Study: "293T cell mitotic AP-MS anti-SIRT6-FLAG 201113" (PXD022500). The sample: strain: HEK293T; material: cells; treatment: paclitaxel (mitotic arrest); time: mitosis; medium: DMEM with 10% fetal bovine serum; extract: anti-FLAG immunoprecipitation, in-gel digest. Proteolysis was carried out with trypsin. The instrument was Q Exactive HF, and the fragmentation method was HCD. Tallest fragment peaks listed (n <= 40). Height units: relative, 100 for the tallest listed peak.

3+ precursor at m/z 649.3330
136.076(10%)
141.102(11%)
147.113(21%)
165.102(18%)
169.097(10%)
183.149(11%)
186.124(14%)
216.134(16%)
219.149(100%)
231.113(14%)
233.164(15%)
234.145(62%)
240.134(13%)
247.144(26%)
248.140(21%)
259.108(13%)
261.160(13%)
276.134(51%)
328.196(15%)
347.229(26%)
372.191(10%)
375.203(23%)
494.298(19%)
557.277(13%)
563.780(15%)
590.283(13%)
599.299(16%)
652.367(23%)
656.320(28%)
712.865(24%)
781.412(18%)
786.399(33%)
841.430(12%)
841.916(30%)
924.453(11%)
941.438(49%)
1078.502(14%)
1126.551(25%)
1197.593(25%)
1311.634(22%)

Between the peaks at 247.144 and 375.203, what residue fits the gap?
The gap equals 128.059 and corresponds to glutamine (Q), which has a residue mass of 128.059.

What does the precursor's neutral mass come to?
1944.977 Da = 3 × (m/z − 1.00728).

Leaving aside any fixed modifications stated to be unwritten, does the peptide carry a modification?
Yes - carbamidomethylation on K8 and carbamidomethylation on C9.

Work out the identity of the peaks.
y1 147.113, y2 234.145, y3 347.229, y4 494.298, y6 652.367, y7 781.412, y8 941.438, y9 1126.551, y9^2 563.780, y10 1197.593, y10^2 599.299, y11 1311.634, y11^2 656.320, y12^2 712.865, y13^2 786.399, b2 247.144, b3 375.203, y2-18 216.134, y14-18^2 841.430, y14-17^2 841.916, a2 219.149, int. FL-28 233.164, int. FQ-28 248.140, int. FL 261.160, int. FQ 276.134

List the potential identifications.
VFQFLNAK[Carbamidomethyl]C[Carbamidomethyl]ESAFLSK
Assignment confidence: 90%
Not ruled out: none in contention

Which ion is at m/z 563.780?
The ion observed at m/z 563.780 is y9^2. It represents the last 9 residues (KCESAFLSK), charge 2+.

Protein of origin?
Large ribosomal subunit protein eL24 (RPL24, P83731), residues 28 to 43.